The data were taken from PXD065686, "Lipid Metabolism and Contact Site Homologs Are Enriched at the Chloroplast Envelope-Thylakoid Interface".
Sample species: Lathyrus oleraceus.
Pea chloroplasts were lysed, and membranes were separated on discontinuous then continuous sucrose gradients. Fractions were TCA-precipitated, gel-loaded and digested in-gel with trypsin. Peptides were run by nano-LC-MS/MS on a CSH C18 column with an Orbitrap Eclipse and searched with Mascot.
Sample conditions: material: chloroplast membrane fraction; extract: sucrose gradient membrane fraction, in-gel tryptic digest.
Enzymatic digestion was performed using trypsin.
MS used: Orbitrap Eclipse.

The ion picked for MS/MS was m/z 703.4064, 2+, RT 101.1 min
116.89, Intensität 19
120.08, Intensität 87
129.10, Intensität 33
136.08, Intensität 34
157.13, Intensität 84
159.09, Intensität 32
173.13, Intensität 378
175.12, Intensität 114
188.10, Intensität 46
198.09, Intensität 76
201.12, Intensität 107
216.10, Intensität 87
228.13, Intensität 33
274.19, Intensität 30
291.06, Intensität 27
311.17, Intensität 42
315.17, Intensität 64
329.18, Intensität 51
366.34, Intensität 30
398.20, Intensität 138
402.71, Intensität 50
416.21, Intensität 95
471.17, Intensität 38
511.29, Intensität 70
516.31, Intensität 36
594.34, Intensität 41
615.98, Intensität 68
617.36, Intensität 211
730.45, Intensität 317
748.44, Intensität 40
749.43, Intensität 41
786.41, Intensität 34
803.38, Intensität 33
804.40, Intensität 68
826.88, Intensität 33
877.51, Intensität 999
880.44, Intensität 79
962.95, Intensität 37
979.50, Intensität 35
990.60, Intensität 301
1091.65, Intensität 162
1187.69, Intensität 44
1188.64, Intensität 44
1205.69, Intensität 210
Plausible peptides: {"SINTLFLTELVR": "99%"}
Modifications: none
Theoretical neutral mass: 1404.7977 Da
Error: +0.4 ppm
Bonds covered: 9 of 11
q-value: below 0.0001
Source protein: 4Fe-4S ferredoxin-type domain-containing protein (KIW84_046175, A0A9D5AST5)
Protein positions: 67-78
Protein's organism: Pisum sativum
Order not shown by the fragments: S1-I2, E9-L10
Marked peaks: [(120.08, "imm. F"), (173.13, "a2"), (175.12, "y1"), (188.10, "int(NT-CO)"), (198.09, "int(NT-H2O)"), (201.12, "b2"), (216.10, "int(NT)"), (228.13, "int(IN)"), (274.19, "y2"), (311.17, "int(INT-H2O)"), (315.17, "b3"), (329.18, "int(INT)"), (398.20, "b4-H2O"), (416.21, "b4"), (511.29, "b5-H2O"), (516.31, "y4"), (594.34, "y10-H2O++"), (617.36, "y5"), (730.45, "y6"), (877.51, "y7"), (990.60, "y8"), (1091.65, "y9"), (1187.69, "y10-H2O"), (1205.69, "y10")]